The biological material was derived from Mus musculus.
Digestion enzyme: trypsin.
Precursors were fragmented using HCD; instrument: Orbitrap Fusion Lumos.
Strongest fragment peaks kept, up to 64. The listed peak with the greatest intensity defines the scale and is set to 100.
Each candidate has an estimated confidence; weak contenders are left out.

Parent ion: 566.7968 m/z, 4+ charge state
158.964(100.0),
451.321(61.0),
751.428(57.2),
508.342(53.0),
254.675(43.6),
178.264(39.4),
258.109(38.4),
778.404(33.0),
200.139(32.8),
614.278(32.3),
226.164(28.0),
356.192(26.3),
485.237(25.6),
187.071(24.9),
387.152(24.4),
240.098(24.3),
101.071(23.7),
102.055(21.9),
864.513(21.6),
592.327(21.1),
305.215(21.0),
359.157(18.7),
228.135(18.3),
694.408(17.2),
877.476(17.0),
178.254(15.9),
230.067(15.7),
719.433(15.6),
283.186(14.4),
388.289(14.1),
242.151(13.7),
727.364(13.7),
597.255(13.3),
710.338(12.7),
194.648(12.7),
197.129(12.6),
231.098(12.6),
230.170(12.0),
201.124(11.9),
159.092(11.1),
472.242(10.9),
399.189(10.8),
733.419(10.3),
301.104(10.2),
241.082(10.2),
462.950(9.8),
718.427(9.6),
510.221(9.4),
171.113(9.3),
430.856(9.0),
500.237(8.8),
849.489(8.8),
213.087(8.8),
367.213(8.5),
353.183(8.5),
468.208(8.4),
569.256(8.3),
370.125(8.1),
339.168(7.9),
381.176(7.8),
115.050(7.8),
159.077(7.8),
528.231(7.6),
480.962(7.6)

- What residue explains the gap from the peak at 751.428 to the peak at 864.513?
  It works out to 113.085, which fits leucine or isoleucine (L/I) (residue mass 113.084).

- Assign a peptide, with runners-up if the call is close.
  NLQEEISDLTEQLGEGGK[TMTpro]
Estimated confidence: very strong, 99%

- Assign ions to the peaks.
  101.07  immonium Q
102.06  immonium E
115.05  internal GG
159.08  internal GE-CO
171.11  internal LG
187.07  internal GE
200.14  a2
201.12  internal IS
213.09  internal TE-H2O
226.16  y1^2
228.14  b2
231.10  internal TE
240.10  internal QE-H2O
242.15  internal LQ
254.68  y2^2
258.11  internal QE
283.19  y3^2
305.22  whole tag
339.17  b3-NH3
356.19  b3
359.16  internal TEQ
367.21  y5-H2O^2
387.15  internal QEE
451.32  y1
468.21  b4-NH3
472.24  internal LTEQ
485.24  b4
500.24  internal LQEE
508.34  y2
597.26  b5-NH3
614.28  b5
694.41  y4
710.34  b6-NH3
727.36  b6
733.42  y5-H2O
751.43  y5
864.51  y6

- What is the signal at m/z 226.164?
  The ion at m/z 226.164 is y1^2, corresponding to the last residue (K), charge 2+.

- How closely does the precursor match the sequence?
  The calculated m/z equals 566.7949; accordingly, the error equals +3.4 ppm.

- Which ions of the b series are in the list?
  b2, b3, b4, b5 and b6.

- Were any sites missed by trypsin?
  No.